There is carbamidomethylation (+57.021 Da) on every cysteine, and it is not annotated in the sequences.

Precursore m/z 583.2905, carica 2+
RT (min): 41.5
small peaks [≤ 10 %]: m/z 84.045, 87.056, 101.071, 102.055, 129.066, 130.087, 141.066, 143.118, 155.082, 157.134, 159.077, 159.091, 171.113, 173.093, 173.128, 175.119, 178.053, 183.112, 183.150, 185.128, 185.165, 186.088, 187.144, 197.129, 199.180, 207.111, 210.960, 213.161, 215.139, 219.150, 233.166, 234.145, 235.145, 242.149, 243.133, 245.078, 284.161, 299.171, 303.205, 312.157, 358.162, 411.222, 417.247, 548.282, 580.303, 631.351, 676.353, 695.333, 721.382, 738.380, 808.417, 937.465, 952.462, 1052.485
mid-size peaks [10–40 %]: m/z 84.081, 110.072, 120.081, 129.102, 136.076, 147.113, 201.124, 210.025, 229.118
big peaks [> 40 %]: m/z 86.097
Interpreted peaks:
ion	m/z
y1+	147.11
y3+	303.21
y4+	417.25
y5+	580.30
y6+	695.33
y7+	808.42
y8+	937.47
y9+	1052.49
b2+	229.12
b3+	358.16
y1-H2O+	129.10
y1-NH3+	130.09
a2+	201.12
int EI-CO	215.14
int EI	243.13
int DE	245.08
E-H2O immonium	84.05
K-NH3 immonium	84.08
L/I immonium	86.10
N immonium	87.06
E immonium	102.06
Y immonium	136.08
Candidates, best first:
#1 IDEIDYNGVK (very strong, 98%)
Calculated monoisotopic mass: 1164.5663 Da
Precursor mass error: +0.2 ppm
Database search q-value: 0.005
Observed mass: 1164.566 Da

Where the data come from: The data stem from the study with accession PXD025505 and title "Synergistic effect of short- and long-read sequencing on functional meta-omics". Experimental condition: organism: human gut metagenome; material: feces; clinical group: healthy; extract: protein fraction from sequential DNA/RNA/protein extraction, in-gel tryptic digest. Digest: trypsin. The mass spectrometer used for acquisition was Q Exactive HF.